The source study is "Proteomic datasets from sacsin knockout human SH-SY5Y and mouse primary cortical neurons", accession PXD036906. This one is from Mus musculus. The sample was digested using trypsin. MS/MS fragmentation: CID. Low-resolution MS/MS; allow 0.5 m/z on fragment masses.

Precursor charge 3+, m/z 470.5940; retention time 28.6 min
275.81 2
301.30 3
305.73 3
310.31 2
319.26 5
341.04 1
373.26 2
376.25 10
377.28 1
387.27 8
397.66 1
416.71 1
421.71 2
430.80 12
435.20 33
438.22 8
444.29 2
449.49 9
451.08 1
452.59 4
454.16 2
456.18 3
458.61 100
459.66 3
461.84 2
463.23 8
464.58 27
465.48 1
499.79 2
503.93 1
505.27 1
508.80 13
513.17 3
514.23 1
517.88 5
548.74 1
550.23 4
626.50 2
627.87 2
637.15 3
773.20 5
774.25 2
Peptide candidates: {"[+229.1629]-GPEPYSSSK[+229.1629]": "firm, 99%"}
Chemical formula: C57[13C]8H102N12[15N]2O20; Theoretical neutral mass: 1408.7604 Da; Precursor mass error: -0.2 ppm; Explained intensity: 40%; Bonds covered: 6 of 8; Protein: 3-keto-steroid reductase/17-beta-hydroxysteroid dehydrogenase 7 (Hsd17b7, O88736); Location: 189-197; Measured neutral mass: 1408.760 Da; Stretches of unproven order: G1-E3
Annotation: 464.58 precursor-18(3+); 508.80 b8-18(2+); 430.80 b6(2+); 376.25 y1; 449.49 y6(2+); 387.27 b5(2+); 463.23 y2; 319.26 y4(2+); 517.88 b8(2+); 773.20 b5; 550.23 y3; 637.15 y4; 513.17 b3; 305.73 b4(2+); 421.71 b6-18(2+); 774.25 b5+i; 377.28 y1+i; 514.23 b3+i